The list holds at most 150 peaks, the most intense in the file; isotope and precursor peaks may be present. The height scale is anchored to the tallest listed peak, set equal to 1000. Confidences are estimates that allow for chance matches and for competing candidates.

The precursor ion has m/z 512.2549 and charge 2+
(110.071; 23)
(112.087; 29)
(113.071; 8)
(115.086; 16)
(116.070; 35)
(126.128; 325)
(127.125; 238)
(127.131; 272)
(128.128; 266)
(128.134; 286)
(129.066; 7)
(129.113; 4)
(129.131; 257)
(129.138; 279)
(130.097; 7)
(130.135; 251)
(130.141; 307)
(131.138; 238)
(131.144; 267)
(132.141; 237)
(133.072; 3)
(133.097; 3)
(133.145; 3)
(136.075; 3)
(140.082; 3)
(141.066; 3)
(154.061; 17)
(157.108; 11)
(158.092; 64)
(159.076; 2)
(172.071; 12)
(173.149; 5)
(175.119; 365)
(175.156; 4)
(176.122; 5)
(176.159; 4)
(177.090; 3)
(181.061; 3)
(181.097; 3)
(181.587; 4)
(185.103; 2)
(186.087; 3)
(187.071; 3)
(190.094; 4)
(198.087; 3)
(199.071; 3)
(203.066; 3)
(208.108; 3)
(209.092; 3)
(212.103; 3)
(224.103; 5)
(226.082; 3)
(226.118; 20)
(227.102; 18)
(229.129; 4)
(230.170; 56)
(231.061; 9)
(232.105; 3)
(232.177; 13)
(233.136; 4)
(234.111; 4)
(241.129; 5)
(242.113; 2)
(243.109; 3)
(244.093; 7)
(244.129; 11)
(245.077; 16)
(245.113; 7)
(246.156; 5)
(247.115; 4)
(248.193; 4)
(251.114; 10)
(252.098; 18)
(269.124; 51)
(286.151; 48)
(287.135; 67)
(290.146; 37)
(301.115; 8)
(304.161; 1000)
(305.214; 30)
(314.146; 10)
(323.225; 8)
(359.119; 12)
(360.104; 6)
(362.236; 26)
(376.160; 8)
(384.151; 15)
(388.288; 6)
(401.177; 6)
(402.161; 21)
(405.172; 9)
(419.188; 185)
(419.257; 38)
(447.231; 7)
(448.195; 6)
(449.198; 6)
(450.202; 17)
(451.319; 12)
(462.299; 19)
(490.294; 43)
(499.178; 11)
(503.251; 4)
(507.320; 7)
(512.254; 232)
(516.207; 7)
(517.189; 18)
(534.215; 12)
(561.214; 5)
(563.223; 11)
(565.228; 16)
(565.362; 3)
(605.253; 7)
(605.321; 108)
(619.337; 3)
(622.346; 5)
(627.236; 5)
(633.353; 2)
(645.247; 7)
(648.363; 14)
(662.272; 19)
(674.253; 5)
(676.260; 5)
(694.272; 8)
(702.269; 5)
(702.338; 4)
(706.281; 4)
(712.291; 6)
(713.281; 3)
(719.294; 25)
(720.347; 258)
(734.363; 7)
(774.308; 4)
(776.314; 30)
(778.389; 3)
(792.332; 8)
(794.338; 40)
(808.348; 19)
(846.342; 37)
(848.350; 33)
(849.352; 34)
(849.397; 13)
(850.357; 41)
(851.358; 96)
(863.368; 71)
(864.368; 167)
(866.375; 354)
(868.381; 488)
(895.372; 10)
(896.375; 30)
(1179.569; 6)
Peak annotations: 112.09 = imm. R-NH3, 126.13 = reporter ion, 127.13 = reporter ion, 127.13 = reporter ion, 128.13 = reporter ion, 128.13 = reporter ion, 129.07 = int GA, 129.11 = imm. R, 129.13 = reporter ion, 129.14 = reporter ion, 130.14 = reporter ion, 130.14 = reporter ion, 131.14 = reporter ion, 131.14 = reporter ion, 132.14 = reporter ion, 133.15 = reporter ion, 157.11 = y1-H2O, 158.09 = y1-NH3, 159.08 = int AD-CO, 175.12 = y1, 176.12 = y1 isotope, 187.07 = int AD, 203.07 = int DD-CO, 231.06 = int DD, 244.09 = int GAD, 245.08 = int DE, 286.15 = y2-H2O, 287.14 = y2-NH3, 304.16 = y2, 305.21 = cleaved tag, 359.12 = int GADD, 360.10 = int DDE, 362.24 = b1, 401.18 = y3-H2O, 402.16 = y3-NH3, 419.19 = y3, 419.26 = b2, 462.30 = a3, 490.29 = b3, 503.25 = p-H2O^2+, 512.25 = p^2+, 516.21 = y4-H2O, 517.19 = y4-NH3, 534.22 = y4, 605.25 = y5, 605.32 = b4, 645.25 = y6-NH3, 662.27 = y6, 702.34 = b5-H2O, 720.35 = b5, 849.40 = b6
Matches:
1) [+304.2071]-GGADDER	firm
Formula: C34[13C]7H67N11[15N]2O17
Error: -0.1 ppm
Intensity explained: 73%
Bond coverage: 6 of 6
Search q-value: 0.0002
Protein: Eukaryotic translation initiation factor 3 subunit A (Eif3a, P23116)
Location: 1051-1057
Species: Mus musculus
Observed mass: 1022.495 Da

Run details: The biological material was derived from Mus musculus. Sample conditions: material: chondrocytes; extract: total protein (unenriched); fraction: 04. The proteins underwent trypsin digestion. Instrument for these spectra: Orbitrap Fusion Lumos.